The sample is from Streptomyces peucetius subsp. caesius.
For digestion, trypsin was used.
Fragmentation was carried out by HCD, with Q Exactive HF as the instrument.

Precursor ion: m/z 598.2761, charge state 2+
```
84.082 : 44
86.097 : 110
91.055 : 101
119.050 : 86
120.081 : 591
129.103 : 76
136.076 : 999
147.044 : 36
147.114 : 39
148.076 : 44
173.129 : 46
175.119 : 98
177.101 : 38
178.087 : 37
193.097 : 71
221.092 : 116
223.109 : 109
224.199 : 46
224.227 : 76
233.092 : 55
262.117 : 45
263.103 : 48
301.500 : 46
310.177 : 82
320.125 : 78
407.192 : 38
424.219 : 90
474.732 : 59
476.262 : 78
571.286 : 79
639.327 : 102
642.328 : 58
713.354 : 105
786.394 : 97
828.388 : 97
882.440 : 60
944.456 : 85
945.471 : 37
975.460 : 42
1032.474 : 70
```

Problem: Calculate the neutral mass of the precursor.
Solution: 1194.538 Da. Working: subtract the proton mass 1.00728 from the m/z, then multiply by 2.

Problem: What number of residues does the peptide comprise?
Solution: 10 amino acid residues.

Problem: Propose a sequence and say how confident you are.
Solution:
1) YGFDAAFNYK | 0.99

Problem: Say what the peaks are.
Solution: 147.114 is y1 | 310.177 is y2 | 424.219 is y3 | 571.286 is y4 | 642.328 is y5 | 713.354 is y6 | 828.388 is y7 | 975.460 is y8 | 1032.474 is y9 | 221.092 is b2 | 129.103 is y1-H2O | 407.192 is y3-NH3 | 193.097 is a2 | 262.117 is internal-FN | 263.103 is internal-FD | 320.125 is internal-GFD | 84.082 is K-NH3 immonium | 120.081 is F immonium | 136.076 is Y immonium

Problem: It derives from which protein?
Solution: NADP-dependent oxidoreductase (OGH68_10940, A0ABY6I5E0), residues 195 to 204.

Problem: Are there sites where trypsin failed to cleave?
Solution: None were missed.

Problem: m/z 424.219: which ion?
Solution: The signal at m/z 424.219 is annotated y3: the last 3 residues (NYK), charge 1+.

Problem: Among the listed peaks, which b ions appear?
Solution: b2.